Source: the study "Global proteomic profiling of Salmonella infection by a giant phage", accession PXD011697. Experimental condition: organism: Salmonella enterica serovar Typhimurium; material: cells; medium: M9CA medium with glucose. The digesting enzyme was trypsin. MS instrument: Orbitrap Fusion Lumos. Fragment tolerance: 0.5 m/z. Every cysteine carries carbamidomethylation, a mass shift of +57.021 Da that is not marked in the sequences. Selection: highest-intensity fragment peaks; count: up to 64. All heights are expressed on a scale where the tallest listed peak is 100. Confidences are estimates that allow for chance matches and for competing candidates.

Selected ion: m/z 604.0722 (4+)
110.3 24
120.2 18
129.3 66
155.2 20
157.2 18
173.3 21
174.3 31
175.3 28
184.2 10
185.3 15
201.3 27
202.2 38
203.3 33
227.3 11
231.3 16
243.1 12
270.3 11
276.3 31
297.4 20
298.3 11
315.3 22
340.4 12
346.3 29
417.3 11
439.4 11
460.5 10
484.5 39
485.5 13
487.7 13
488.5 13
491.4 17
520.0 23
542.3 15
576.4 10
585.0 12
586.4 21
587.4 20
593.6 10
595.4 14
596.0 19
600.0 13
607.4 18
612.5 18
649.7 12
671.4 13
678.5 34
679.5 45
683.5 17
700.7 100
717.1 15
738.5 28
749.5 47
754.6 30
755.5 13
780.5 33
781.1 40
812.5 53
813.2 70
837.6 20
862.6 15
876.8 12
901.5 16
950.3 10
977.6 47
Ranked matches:
* NSIAEFKPEIVFHM(ox)AAQPLVR, probability 99%
Mods: oxidation on M14
Chemical formula: C110H173N29O30S
Calculated mass: 2412.2624 Da
Precursor error: -1.1 ppm
Explained intensity: 41%
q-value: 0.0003
Precursor neutral mass: 2412.260 Da
Fragment matches:
110.3 24 imm H
120.2 18 imm F
129.3 66 n/a
155.2 20 n/a
157.2 18 y1-H2O
173.3 21 n/a
174.3 31 a2
175.3 28 y1
184.2 10 n/a
185.3 15 n/a
201.3 27 n/a
202.2 38 b2
203.3 33 n/a
227.3 11 n/a
231.3 16 n/a
243.1 12 n/a
270.3 11 n/a
276.3 31 n/a
297.4 20 n/a
298.3 11 n/a
315.3 22 b3
340.4 12 n/a
346.3 29 n/a
417.3 11 n/a
439.4 11 n/a
460.5 10 n/a
484.5 39 y4
485.5 13 y4 iso1
487.7 13 n/a
488.5 13 n/a
491.4 17 n/a
520.0 23 y9^2
542.3 15 n/a
576.4 10 n/a
585.0 12 n/a
586.4 21 n/a
587.4 20 n/a
593.6 10 y10^2
595.4 14 y5-NH3
596.0 19 n/a
600.0 13 n/a
607.4 18 n/a
612.5 18 y5
649.7 12 n/a
671.4 13 n/a
678.5 34 n/a
679.5 45 b12-H2O^2
683.5 17 y6
700.7 100 y18^3
717.1 15 n/a
738.5 28 y19^3
749.5 47 n/a
754.6 30 y7
755.5 13 y7 iso1
780.5 33 n/a
781.1 40 n/a
812.5 53 y14^2
813.2 70 n/a
837.6 20 n/a
862.6 15 n/a
876.8 12 y15^2
901.5 16 y8 or b16^2
950.3 10 y16^2
977.6 47 n/a